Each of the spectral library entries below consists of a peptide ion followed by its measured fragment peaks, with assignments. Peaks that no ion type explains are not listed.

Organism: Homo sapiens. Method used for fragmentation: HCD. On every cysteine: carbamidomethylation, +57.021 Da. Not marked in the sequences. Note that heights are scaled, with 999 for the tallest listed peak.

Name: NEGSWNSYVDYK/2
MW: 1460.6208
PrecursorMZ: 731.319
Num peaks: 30
129.102 226 y1-H2O
130.086 128 y1-NH3
136.076 202 Imm-Y
147.113 224 y1
159.092 289 Imm-W
216.098 618 a2
223.108 33 internal SY-CO
226.082 588 b2-H2O
227.066 190 b2-NH3
244.093 630 b2
251.103 63 internal SY
284.088 109 b3-NH3
292.166 107 y2-H2O
301.116 140 b3
310.176 999 y2
365.145 93 internal NSY
370.135 114 b4-H2O
378.165 79 internal YVD
388.150 80 b4
425.203 409 y3
465.197 29 internal SYVD
524.271 259 y4
556.215 64 b5-H2O
687.337 213 y5
774.366 374 y6
871.382 147 y7-NH3
888.413 404 y7
1074.486 262 y8
1161.525 124 y9
1218.542 350 y10
Posterior probability: 99%